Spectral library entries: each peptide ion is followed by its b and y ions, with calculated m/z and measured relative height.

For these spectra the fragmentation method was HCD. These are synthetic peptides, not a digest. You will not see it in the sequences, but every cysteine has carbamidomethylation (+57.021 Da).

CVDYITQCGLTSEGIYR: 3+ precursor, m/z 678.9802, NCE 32
175.119 67 y1
260.106 16 b2
338.182 15 y2
375.133 36 b3
508.288 38 y4
538.197 21 b4
578.277 5 y10^2+
637.330 27 y5
651.281 18 b5
724.362 38 y6
752.328 10 b6
825.410 100 y7
880.387 7 b7
937.951 14 y16^2+
938.494 25 y8
995.516 23 y9
1097.439 8 b9
1155.546 17 y10
1283.605 1 y11
1384.653 3 y12

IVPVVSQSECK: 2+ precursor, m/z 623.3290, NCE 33
147.113 5 y1
213.160 15 b2
307.143 19 y2
310.213 3 b3
436.186 3 y3
517.253 45 y9^2+
523.218 16 y4
566.787 4 y10^2+
651.277 8 y5
738.309 54 y6
837.377 100 y7
936.445 24 y8
1033.498 59 y9
1132.567 2 y10

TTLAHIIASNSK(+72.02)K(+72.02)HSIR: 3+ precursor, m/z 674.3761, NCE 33
175.119 99 y1
203.103 52 b2
256.651 25 y4^2+
288.203 15 y2
316.187 18 b3
356.709 17 y5^2+
375.235 86 y3
500.283 22 y7^2+
512.294 100 y4
524.283 51 b5
557.304 13 y8^2+
600.820 45 y9^2+
636.339 51 y10^2+
637.367 30 b6
692.881 96 y11^2+
712.410 79 y5
749.423 65 y12^2+
750.451 29 b7
817.952 65 y13^2+
821.488 20 b8
853.471 31 y14^2+
910.013 21 y15^2+
912.526 23 y6
999.558 36 y7
1109.595 11 b11
1113.601 24 y8
1200.633 37 y9
1271.670 48 y10
1384.754 58 y11
1497.838 18 y12